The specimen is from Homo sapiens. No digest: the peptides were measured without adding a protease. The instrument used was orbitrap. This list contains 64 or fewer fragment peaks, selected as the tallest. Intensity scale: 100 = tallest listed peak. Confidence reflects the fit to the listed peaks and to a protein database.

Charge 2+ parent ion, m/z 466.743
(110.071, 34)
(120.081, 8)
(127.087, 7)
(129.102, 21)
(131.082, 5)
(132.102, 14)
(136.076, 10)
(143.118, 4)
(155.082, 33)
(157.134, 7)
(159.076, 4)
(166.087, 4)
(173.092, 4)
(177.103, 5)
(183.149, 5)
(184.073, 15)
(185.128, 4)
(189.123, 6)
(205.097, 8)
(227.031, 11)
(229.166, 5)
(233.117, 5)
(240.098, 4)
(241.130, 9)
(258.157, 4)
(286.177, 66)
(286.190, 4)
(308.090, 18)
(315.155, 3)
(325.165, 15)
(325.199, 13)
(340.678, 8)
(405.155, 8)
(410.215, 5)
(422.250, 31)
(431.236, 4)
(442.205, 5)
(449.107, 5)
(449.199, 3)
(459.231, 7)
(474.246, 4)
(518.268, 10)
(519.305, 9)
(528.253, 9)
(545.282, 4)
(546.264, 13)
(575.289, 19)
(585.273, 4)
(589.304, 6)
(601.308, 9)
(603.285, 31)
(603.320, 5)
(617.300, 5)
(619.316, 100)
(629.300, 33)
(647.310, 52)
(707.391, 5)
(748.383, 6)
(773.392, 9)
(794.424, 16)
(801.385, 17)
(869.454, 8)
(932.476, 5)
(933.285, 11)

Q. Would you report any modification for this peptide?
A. Nope.

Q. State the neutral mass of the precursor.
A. Mass (neutral) 931.471 Da, computed as (m/z − 1.00728) × 2.

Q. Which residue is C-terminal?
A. That is leucine or isoleucine (L/I).

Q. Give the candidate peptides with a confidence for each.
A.
1. TRNSSTPGL 0.99

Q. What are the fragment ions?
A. y1 132.10, y2 189.12, y3 286.18, b2 258.16, b4 459.23, b5 546.26, b6 647.31, b8 801.39, b2-NH3 241.13, b4-NH3 442.21, b5-H2O 528.25, b6-H2O 629.30, b6-H2O++ 315.16, a4 431.24, a5 518.27, a6 619.32, a8 773.39, precursor 932.48